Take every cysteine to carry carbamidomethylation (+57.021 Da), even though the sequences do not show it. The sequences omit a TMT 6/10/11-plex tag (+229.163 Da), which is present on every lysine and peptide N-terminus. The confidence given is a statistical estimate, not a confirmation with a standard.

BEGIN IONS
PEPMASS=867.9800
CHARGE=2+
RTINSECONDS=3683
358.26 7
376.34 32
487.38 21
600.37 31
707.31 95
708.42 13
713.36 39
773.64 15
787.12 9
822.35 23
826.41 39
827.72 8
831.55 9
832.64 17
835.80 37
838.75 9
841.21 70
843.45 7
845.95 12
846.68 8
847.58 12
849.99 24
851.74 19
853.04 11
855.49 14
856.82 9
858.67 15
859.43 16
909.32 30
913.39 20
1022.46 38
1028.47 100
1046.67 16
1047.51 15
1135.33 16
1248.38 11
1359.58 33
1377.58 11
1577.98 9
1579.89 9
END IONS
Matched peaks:
| m/z | ion |
|---|---|
| 376.34 | y1 |
| 707.31 | y4 |
| 822.35 | y5 |
| 909.32 | y6 |
| 1022.46 | y7 |
| 1377.58 | y10 |
| 487.38 | b2 |
| 600.37 | b3 |
| 713.36 | b4 |
| 826.41 | b5 |
| 913.39 | b6 |
| 1028.47 | b7 |
| 1359.58 | b10 |
| 858.67 | p-H2O 2+ |
| 708.42 | y4 M+1 |
Peptide candidates:
1) QELILSN(+0.98)SEDK (prob. 99%)
Modified residues: deamidation on N7
Explained intensity: 58%
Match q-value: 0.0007
Organism: Homo sapiens
Residues the ladder does not order: S8-D10

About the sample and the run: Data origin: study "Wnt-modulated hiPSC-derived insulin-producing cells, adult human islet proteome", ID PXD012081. Organism: Homo sapiens. The sample: run type: fraction series; material: hiPSC-derived pancreatic endocrine cells and adult pancreatic islets (mixed in TMT pool); extract: basic pH reversed-phase peptide fraction. Digestion: trypsin. Mass spectrometer: Orbitrap Fusion. Fragmentation method: CID. Fragments were measured at unit resolution, so match them within 0.5 m/z.